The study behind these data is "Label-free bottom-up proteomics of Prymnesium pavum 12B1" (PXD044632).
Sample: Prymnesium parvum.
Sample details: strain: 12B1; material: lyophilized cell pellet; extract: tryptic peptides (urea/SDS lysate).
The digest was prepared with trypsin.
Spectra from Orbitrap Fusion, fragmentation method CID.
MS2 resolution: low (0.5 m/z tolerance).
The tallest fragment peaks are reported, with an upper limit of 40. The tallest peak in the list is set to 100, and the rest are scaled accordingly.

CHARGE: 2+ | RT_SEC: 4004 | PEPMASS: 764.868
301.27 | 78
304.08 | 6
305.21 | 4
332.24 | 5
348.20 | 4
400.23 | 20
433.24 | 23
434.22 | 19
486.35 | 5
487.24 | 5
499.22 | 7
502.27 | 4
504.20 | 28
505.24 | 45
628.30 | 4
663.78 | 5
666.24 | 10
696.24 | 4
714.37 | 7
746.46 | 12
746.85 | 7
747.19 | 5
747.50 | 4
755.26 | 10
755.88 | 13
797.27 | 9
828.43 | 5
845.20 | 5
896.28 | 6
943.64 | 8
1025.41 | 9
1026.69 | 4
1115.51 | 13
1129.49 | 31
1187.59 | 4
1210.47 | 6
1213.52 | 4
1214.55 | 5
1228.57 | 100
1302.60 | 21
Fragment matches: 301.27: y3, 400.23: y4, 499.22: y5, 628.30: y6, 828.43: y8, 943.64: y9, 1187.59: y11, 1302.60: y12, 1129.49: b10, 1228.57: b11, 1210.47: b11-H2O, 755.88: prec-H2O 2+
Candidate sequences:
* LIDDEDAEEVVPGK 99%
Modifications: none
Molecular formula: C65H105N15O27
Monoisotopic mass: 1527.7304 Da
Share of listed intensity explained: 53%
Precursor neutral mass: 1527.721 Da
Stretches of unproven order: D4-E5, A7-E8, P12-K14